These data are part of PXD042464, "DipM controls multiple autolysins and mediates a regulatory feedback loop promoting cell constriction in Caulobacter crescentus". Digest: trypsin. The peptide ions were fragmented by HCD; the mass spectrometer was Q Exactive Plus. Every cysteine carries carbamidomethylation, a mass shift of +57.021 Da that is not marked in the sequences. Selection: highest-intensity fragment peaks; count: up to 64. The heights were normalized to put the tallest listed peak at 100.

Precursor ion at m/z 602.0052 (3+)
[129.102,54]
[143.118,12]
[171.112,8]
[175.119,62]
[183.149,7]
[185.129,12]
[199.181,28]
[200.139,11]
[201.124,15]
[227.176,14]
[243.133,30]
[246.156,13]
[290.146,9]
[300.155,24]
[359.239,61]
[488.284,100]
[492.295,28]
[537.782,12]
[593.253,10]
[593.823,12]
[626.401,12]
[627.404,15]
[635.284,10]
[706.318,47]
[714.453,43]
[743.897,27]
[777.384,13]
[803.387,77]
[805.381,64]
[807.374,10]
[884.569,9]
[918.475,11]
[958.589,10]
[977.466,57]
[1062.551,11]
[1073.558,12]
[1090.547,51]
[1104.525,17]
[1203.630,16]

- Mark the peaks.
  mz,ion
175.12,y1 +R
246.16,y2 +A
359.24,y3 +L
488.28,y4 +E
714.45,y6 +LL
884.57,y8 +GL
171.11,b2 +GL
492.30,b5 +IAH
977.47,b10
1090.55,b11 +L
1203.63,b12 +L
143.12,a2
1062.55,a11
185.13,IA internal
199.18,LI-CO internal
227.18,LI internal
243.13,LE internal

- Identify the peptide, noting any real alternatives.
  #1 GLIAHPDDTGLLLELAR (confidence 99%)
Probably mixed in: YRDEAAVIADLLAAKPLSSEDR (4+, m/z 601.57): y2 290.15, y5 593.25, b6 706.32, y7 803.39, b7 805.38, y10 1073.56, b10 1104.53